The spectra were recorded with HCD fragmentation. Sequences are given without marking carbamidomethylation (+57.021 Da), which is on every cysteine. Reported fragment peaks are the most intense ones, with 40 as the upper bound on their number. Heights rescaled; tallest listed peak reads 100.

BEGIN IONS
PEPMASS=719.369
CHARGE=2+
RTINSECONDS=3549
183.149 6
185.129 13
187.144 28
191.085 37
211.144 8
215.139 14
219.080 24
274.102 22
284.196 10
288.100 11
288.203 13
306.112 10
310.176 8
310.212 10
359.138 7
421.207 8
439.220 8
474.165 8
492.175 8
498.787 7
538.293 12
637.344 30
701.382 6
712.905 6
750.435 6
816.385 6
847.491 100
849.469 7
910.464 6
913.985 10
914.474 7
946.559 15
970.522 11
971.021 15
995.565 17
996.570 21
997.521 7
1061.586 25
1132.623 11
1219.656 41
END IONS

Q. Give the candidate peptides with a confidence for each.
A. SMSADVPLVVEYK, 0.99

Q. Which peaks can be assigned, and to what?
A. 183.149 is internal PL-CO; 191.085 is a2; 211.144 is internal PL; 219.080 is b2; 274.102 is internal SAD; 288.100 is b3-H2O; 306.112 is b3; 310.176 is y2; 310.212 is internal VPL; 359.138 is b4-H2O; 421.207 is y3-H2O; 439.220 is y3; 474.165 is b5-H2O; 492.175 is b5; 701.382 is internal PLVVEY; 750.435 is y6; 847.491 is y7; 946.559 is y8; 1061.586 is y9; 1132.623 is y10; 1219.656 is y11

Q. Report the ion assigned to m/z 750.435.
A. It is y6 at m/z 750.435: the last 6 residues (LVVEYK), charge 1+.